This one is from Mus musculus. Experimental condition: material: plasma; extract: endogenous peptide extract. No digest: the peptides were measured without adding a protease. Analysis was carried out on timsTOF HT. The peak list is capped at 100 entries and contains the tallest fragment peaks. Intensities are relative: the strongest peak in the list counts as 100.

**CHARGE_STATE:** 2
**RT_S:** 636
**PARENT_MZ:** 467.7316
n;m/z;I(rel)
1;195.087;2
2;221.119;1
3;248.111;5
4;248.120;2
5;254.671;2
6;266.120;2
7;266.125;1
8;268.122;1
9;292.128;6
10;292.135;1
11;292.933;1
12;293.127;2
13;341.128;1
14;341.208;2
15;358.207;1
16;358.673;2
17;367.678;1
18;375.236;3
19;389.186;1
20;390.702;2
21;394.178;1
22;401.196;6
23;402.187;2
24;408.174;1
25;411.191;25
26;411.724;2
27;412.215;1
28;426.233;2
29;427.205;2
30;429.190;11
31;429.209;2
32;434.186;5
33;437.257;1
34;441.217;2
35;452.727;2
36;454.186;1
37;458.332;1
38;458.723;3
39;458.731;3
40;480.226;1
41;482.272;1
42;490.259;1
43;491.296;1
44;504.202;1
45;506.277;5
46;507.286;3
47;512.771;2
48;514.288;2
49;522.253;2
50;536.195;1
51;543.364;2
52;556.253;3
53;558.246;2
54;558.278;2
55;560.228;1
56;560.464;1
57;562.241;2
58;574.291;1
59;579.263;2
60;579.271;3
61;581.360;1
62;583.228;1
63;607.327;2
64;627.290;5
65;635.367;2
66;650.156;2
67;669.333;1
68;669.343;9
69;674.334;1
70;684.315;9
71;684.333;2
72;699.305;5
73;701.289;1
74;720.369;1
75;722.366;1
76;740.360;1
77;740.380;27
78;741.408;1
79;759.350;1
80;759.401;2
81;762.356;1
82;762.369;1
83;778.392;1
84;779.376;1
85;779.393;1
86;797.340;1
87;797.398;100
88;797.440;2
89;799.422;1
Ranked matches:
- HGAYMRSL (0.99)
Modified residues: none | Chemical formula: C40H63N13O11S | Calculated monoisotopic mass: 933.4491 Da | Precursor mass error: -0.5 ppm | Explained intensity: 57% | Bonds covered: 7 of 7 | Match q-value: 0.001 | Protein match: Fructose-2,6-bisphosphatase TIGAR (Tigar, Q8BZA9)
Explained peaks: 195.087 [b2]; 248.111 [b3-H2O]; 266.125 [b3]; 292.128 [int. GAY]; 358.207 [y3-NH3]; 358.673 [b6(2+)]; 375.236 [y3]; 401.196 [a4]; 402.187 [b7(2+)]; 429.190 [b4]; 458.723 [prec-H2O(2+)]; 506.277 [y4]; 522.253 [int. AYMR]; 560.228 [b5]; 669.343 [y5]; 699.305 [b6-NH3]; 722.366 [y6-H2O]; 740.380 [y6]; 779.393 [y7-H2O]; 797.398 [y7]